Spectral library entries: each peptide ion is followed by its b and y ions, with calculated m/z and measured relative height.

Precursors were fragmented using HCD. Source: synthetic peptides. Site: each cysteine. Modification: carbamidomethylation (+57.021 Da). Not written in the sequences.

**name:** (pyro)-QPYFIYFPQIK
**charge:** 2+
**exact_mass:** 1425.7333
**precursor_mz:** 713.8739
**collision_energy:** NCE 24
# M/Z|Height (%)|Annotation
147.113|7|y(1)
209.092|3|b(2)
260.197|2|y(2)
372.155|12|b(3)
388.255|1|y(3)
485.308|39|y(4)
519.224|52|b(4)
528.300|2|y(8)²⁺
609.832|4|y(9)²⁺
632.308|24|b(5)
632.377|20|y(5)
795.440|100|y(6)
908.524|33|y(7)
942.440|3|b(7)
1055.592|4|y(8)
1218.656|2|y(9)
$$$$

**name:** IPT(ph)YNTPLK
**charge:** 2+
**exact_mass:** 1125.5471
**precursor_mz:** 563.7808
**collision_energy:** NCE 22
# M/Z|Height (%)|Annotation
147.113|4|y(1)
211.144|5|b(2)
357.250|4|y(3)
392.158|3|b(3)
507.239|100|y(8)²⁺
572.340|2|y(5)
669.264|1|b(5)
735.404|4|y(6)
770.312|2|b(6)
916.418|6|y(7)
980.449|3|b(8)
1013.470|6|y(8)
$$$$

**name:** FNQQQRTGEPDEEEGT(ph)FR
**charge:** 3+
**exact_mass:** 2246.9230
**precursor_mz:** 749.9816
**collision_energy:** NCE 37
# M/Z|Height (%)|Annotation
175.119|66|y(1)
262.119|51|b(2)
322.187|100|y(2)
390.177|13|b(3)
1089.507|84|b(9)
$$$$

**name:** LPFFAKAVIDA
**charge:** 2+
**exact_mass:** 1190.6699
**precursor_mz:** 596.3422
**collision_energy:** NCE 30
# M/Z|Height (%)|Annotation
205.082|59|y(2)
211.144|43|b(2)
318.166|14|y(3)
358.213|13|b(3)
437.763|18|b(8)²⁺
505.281|5|b(4)
539.800|100|y(10)²⁺
551.818|15|b(10)²⁺
576.318|8|b(5)
616.366|10|y(6)
687.404|29|y(7)
704.413|7|b(6)
775.450|17|b(7)
834.472|44|y(8)
874.519|47|b(8)
981.540|46|y(9)
987.603|9|b(9)
1078.593|11|y(10)
$$$$

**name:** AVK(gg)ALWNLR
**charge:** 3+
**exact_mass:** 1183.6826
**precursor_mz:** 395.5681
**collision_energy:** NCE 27
# M/Z|Height (%)|Annotation
171.113|12|b(2)
175.119|13|y(1)
207.129|3|b(3)²⁺
242.648|2|b(4)²⁺
288.203|20|y(2)
294.666|4|y(4)²⁺
351.208|1|y(5)²⁺
402.246|67|y(3)
484.288|14|b(4)
507.796|13|y(7)²⁺
557.330|4|y(8)²⁺
588.325|100|y(4)
597.372|13|b(5)
701.409|26|y(5)
772.446|21|y(6)
$$$$

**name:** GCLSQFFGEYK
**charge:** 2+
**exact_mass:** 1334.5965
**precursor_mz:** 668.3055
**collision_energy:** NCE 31
# M/Z|Height (%)|Annotation
147.113|13|y(1)
218.059|100|b(2)
310.176|35|y(2)
331.143|14|b(3)
418.175|3|b(4)
439.219|4|y(3)
496.240|32|y(4)
643.309|30|y(5)
790.377|45|y(6)
918.436|20|y(7)
1005.468|90|y(8)
1118.552|46|y(9)
$$$$

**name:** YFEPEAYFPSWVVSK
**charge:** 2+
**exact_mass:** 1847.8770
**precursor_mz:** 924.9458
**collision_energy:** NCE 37
# M/Z|Height (%)|Annotation
147.113|15|y(1)
234.145|56|y(2)
311.139|98|b(2)
333.213|46|y(3)
401.727|3|y(7)²⁺
432.282|36|y(4)
440.182|12|b(3)
537.234|3|b(4)
618.361|17|y(5)
705.393|8|y(6)
737.314|4|b(6)
802.446|100|y(7)
949.514|32|y(8)
1112.578|10|y(9)
1183.615|12|y(10)
1312.657|4|y(11)
1409.710|8|y(12)
$$$$

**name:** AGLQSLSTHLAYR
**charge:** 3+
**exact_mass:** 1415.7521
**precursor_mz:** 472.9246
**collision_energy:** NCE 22
# M/Z|Height (%)|Annotation
129.066|4|b(2)
175.119|2|y(1)
242.150|21|b(3)
330.185|3|y(5)²⁺
338.182|2|y(2)
370.208|8|b(4)
380.709|4|y(6)²⁺
409.219|5|y(3)
424.225|23|y(7)²⁺
457.241|1|b(5)
480.767|16|y(8)²⁺
522.303|6|y(4)
524.283|100|y(9)²⁺
570.325|2|b(6)
588.312|73|y(10)²⁺
644.854|19|y(11)²⁺
659.362|4|y(5)
673.365|33|y(12)²⁺
847.442|7|y(7)
960.526|2|y(8)
1047.558|1|y(9)
$$$$

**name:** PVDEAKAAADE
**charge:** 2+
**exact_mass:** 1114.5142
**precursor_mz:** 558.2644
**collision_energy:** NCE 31
# M/Z|Height (%)|Annotation
148.060|24|y(1)
197.128|51|b(2)
263.087|27|y(2)
312.155|21|b(3)
334.124|6|y(3)
356.187|3|b(7)²⁺
391.706|5|b(8)²⁺
405.162|2|y(4)
427.224|7|b(9)²⁺
441.198|11|b(4)
476.199|4|y(5)
484.738|30|b(10)²⁺
512.235|11|b(5)
604.294|14|y(6)
640.330|5|b(6)
675.331|21|y(7)
711.367|8|b(7)
782.404|9|b(8)
804.373|14|y(8)
853.441|11|b(9)
919.400|100|y(9)
968.468|8|b(10)
1018.469|29|y(10)
$$$$

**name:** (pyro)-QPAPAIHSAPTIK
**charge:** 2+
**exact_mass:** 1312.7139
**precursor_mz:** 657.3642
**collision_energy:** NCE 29
# M/Z|Height (%)|Annotation
147.113|66|y(1)
209.092|6|b(2)
260.197|31|y(2)
361.245|8|y(3)
377.182|34|b(4)
428.719|2|b(9)²⁺
433.758|9|y(8)²⁺
448.219|88|b(5)
458.297|55|y(4)
469.277|4|y(9)²⁺
477.246|3|b(10)²⁺
517.803|100|y(10)²⁺
527.769|5|b(11)²⁺
529.334|19|y(5)
553.322|27|y(11)²⁺
561.303|17|b(6)
616.366|54|y(6)
698.362|29|b(7)
753.425|96|y(7)
785.394|15|b(8)
856.431|44|b(9)
866.509|25|y(8)
937.547|8|y(9)
953.484|2|b(10)
1034.599|6|y(10)
1054.532|28|b(11)
1105.636|5|y(11)
1167.616|16|b(12)
$$$$

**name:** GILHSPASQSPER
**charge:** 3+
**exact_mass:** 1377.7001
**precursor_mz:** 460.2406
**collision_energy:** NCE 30
# M/Z|Height (%)|Annotation
171.113|8|b(2)
175.119|20|y(1)
201.111|23|y(3)²⁺
244.627|7|y(4)²⁺
284.197|1|b(3)
303.174|6|b(6)²⁺
304.162|7|y(2)
338.692|5|b(7)²⁺
382.208|9|b(8)²⁺
401.214|79|y(3)
421.256|9|b(4)
446.238|2|b(9)²⁺
488.246|100|y(4)
508.288|28|b(5)
548.263|1|y(10)²⁺
604.805|1|y(11)²⁺
605.341|2|b(6)
616.305|26|y(5)
676.378|32|b(7)
703.337|25|y(6)
763.410|10|b(8)
774.374|3|y(7)
871.427|6|y(8)
891.468|4|b(9)
958.459|5|y(9)
$$$$

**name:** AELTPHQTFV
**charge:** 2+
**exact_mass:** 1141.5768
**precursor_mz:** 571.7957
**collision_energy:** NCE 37
# M/Z|Height (%)|Annotation
118.086|16|y(1)
201.087|100|b(2)
265.155|14|y(2)
314.171|8|b(3)
415.219|4|b(4)
494.261|7|y(4)
631.320|21|y(5)
649.330|4|b(6)
728.373|23|y(6)
777.389|4|b(7)
829.420|3|y(7)
878.437|5|b(8)
$$$$